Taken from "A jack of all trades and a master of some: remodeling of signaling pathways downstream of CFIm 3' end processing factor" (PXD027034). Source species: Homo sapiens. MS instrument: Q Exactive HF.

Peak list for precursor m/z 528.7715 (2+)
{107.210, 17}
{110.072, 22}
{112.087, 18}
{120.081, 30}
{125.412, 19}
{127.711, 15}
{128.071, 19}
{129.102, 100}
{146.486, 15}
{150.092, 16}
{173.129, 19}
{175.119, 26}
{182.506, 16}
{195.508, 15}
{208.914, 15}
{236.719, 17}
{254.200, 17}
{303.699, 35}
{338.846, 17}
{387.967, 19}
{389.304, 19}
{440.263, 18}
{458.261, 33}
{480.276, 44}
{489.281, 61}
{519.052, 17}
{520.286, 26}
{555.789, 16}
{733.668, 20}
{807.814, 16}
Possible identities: not identified